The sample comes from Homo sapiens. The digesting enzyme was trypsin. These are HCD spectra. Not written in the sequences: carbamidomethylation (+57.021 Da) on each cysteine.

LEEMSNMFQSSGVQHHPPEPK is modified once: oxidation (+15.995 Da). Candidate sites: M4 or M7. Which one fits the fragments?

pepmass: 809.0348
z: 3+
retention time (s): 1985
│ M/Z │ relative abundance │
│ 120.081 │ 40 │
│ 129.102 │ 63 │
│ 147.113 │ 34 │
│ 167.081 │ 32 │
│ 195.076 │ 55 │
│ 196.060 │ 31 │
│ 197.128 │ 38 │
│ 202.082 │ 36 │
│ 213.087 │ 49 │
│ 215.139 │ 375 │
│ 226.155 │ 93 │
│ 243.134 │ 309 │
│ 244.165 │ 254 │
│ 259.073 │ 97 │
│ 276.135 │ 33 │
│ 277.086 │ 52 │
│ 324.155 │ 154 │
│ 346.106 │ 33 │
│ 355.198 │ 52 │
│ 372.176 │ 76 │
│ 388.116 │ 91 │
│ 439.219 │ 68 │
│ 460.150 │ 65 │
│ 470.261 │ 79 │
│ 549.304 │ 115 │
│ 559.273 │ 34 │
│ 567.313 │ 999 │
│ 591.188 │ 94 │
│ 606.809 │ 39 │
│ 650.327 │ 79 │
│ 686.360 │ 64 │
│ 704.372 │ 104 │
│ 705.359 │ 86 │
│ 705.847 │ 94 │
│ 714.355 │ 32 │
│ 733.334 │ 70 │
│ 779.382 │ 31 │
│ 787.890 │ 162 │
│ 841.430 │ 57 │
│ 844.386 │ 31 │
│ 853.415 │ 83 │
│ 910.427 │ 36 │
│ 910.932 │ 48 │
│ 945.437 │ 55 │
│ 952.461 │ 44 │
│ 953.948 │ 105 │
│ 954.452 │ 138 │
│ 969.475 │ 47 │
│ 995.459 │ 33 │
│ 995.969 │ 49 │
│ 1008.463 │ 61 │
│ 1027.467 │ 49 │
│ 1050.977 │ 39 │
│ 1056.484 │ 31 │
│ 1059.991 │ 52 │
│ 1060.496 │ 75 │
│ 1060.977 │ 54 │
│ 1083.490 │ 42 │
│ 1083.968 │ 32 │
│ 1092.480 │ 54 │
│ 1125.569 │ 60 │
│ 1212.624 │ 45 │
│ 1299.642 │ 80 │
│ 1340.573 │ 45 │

There is a fit between y15^2 at 853.415, y16^2 at 910.427 and y17^2 at 953.948 and M4, and none between y15^2 at 853.415, y16^2 at 910.427 and y17^2 at 953.948 and M7. The location is M4: LEEM[Oxidation]SNMFQSSGVQHHPPEPK.

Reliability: firm
Peak identities: y1 = 147.113, y2 = 244.165, y4 = 470.261, y5 = 567.313, y6 = 704.372, y7 = 841.430, y10 = 1125.569, y11^2 = 606.809, y12 = 1299.642, y12^2 = 650.327, y13^2 = 714.355, y14^2 = 787.890, y15^2 = 853.415, y16^2 = 910.427, y17^2 = 953.948, y18^2 = 1027.467, b2 = 243.134, b3 = 372.176, y1-H2O = 129.102, y2-H2O = 226.155, y3-H2O = 355.198, y5-H2O = 549.304, y6-H2O = 686.360, y8-NH3 = 952.461, y13-NH3^2 = 705.847, y14-NH3^2 = 779.382, y17-NH3^2 = 945.437, y18-CH4SO^2 = 995.459, a2 = 215.139, SN internal = 202.082, EM[Oxidation]-H2O internal = 259.073, FQ internal = 276.135, EM[Oxidation] internal = 277.086, PPE internal = 324.155, imm F = 120.081, y16^2 iso1 = 910.932, y17^2 iso1 = 954.452, y18-CH4SO^2 iso1 = 995.969